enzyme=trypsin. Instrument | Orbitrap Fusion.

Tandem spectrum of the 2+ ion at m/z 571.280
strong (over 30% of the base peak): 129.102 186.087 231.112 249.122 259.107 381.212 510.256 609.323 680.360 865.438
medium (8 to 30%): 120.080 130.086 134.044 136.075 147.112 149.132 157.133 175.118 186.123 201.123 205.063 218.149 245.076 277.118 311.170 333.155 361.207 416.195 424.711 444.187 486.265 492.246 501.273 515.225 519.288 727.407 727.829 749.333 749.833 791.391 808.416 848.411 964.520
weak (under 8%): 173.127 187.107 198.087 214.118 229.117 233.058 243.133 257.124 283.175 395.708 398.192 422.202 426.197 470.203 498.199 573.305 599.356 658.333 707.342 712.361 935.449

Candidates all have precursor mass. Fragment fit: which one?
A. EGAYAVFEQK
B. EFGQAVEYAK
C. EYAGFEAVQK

Answer: B

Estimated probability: 99%
Fragment annotation:
y6+	680.360
y8+	865.438
a2+	249.122
y4+	510.256
y5+	609.323
internal-GQ	186.087
y1-H2O+	129.102
y3+	381.212
b2-H2O+	259.107
internal-FGQ	333.155
imm(Y)	136.075
b5-H2O+	515.225
imm(F)	120.080
b4-H2O+	444.187
y1+	147.112
y2+	218.149
y4-H2O+	492.246
y7-NH3+	791.391
y2-NH3+	201.123
y1-NH3+	130.086
y8-NH3+	848.411
y8-NH3++	424.711
y7+	808.416
b2+	277.118
y7-H2O++	395.708
internal-VE	229.117
internal-GQA	257.124